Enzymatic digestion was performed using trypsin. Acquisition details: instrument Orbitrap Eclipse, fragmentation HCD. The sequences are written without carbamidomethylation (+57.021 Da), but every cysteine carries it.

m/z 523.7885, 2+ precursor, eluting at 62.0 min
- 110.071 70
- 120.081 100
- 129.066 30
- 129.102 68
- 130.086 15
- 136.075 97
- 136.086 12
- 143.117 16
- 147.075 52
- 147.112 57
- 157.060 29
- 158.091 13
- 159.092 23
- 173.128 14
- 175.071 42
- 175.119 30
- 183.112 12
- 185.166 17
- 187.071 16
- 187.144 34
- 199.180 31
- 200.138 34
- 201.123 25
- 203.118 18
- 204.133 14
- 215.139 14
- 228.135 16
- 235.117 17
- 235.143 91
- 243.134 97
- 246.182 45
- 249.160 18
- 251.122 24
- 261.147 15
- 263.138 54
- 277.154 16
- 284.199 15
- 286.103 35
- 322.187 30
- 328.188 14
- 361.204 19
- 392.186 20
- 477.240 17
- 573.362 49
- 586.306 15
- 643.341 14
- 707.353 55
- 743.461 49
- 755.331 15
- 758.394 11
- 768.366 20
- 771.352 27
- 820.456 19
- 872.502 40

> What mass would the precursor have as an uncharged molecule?
Using (m/z − 1.00728) × 2, the mass is 1045.562 Da.

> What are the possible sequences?
  SSEGILVDVK (secure, 99%)

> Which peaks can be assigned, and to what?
[(129.102, "y1-H2O"), (130.086, "y1-NH3"), (147.075, "a2"), (147.112, "y1"), (157.060, "b2-H2O"), (175.071, "b2"), (246.182, "y2"), (286.103, "b3-H2O"), (328.188, "int. LVD"), (361.204, "y3"), (573.362, "y5"), (743.461, "y7"), (872.502, "y8")]

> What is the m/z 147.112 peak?
The ion at m/z 147.112 is y1, corresponding to the last residue (K), charge 1+.

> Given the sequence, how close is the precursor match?
That is an error of -3.0 ppm, since the calculated m/z is 523.7900.

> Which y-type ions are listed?
y1, y2, y3, y5, y7 and y8.